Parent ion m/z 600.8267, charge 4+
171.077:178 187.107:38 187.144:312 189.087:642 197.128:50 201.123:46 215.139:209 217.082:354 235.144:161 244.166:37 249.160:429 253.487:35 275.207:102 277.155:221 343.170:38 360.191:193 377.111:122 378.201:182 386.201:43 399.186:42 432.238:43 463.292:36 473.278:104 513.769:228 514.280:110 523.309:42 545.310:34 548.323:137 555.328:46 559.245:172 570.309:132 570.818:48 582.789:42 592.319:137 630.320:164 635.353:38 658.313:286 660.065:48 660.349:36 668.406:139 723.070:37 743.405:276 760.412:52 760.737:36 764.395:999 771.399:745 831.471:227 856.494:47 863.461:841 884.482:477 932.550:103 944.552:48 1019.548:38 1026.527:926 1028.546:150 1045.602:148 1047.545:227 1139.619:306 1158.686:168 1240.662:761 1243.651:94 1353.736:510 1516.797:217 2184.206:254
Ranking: {"SEADRVLIYLTLYVSEC[Carbamidomethyl]LKK": "confident, 99%"}
Chemical formula: C108H178N26O33S
Calculated monoisotopic mass: 2399.2770 Da
Matched intensity: 82%
Protein: Actin-related protein 2/3 complex subunit 3 (NEMVEDRAFT_v1g235176, A7SA67)
Residues: 60-79
Marked peaks: {"internal-VS": 187.107, "internal-LT-CO": 187.144, "a2": 189.087, "internal-LT-H2O": 197.128, "internal-LT": 215.139, "b2": 217.082, "internal-IY-CO": 249.160, "y2": 275.207, "internal-IY": 277.155, "internal-ADR": 343.170, "internal-YLT-H2O": 360.191, "internal-SEC[Carbamidomethyl]": 377.111, "internal-YLT": 378.201, "b7^2+": 386.201, "y7^2+": 432.238, "y8^2+": 513.769, "y4": 548.323, "b5": 559.245, "y9^2+": 570.309, "a6": 630.320, "b6": 658.313, "a7": 743.405, "b13-H2O^2+": 760.412, "y6": 764.395, "b7": 771.399, "y7": 863.461, "b8": 884.482, "a9": 1019.548, "y8": 1026.527, "b9": 1047.545, "y9": 1139.619, "y10": 1240.662, "b11-H2O": 1243.651, "y11": 1353.736, "y12": 1516.797, "y18": 2184.206}

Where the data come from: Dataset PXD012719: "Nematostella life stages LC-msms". Taxon: Nematostella vectensis. Proteins were subjected to digestion with trypsin. Acquisition instrument: Q Exactive. Where isotope peaks gave a fragment's charge, it was converted to its singly charged m/z.